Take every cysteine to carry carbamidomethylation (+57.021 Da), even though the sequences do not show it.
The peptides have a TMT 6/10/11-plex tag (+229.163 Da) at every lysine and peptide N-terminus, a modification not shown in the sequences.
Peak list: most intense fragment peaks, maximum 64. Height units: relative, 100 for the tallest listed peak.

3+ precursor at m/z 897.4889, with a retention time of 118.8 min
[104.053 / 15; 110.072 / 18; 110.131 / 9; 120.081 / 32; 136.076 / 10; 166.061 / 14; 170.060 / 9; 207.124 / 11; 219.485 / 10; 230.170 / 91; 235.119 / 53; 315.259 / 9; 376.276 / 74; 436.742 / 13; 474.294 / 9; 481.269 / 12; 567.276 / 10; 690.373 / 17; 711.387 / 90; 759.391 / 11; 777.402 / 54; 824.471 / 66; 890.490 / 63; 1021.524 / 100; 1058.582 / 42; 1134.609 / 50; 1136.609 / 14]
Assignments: y1 +K 376.28, y4 +GYD 711.39, y5 +I 824.47, y6++ +H 481.27, y7 +P 1058.58, b2 +LM 474.29, b4 +SE 690.37, b5 +S 777.40, b6 +L 890.49, b7 +M 1021.52, b8 +L 1134.61, b5-H2O 759.39, a1 315.26, int PH-CO 207.12, int PH 235.12, imm(M) 104.05, imm(H) 110.07, imm(Y) 136.08, whole tag 230.17
Possible sequences:
* LMSESLMLVTALNPHIGYDK (99%)
Mods: only the fixed ones
Monoisotopic mass: 2689.4589 Da
Precursor mass error: -5.2 ppm
Share of listed intensity explained: 88%
Bonds covered: 11 of 19
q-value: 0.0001
Protein match: Fumarate hydratase, mitochondrial (fh, Q7SX99)
Position in protein: 447-466
Neutral mass: 2689.445 Da
Order not fixed by the main ion series: L1-M2, S3-E4, V9-N13, G17-D19

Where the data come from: The sample was taken from Danio rerio. Sample conditions: material: liver; time: 21 days exposure. Cleavage enzyme: trypsin. Instrument: Q Exactive.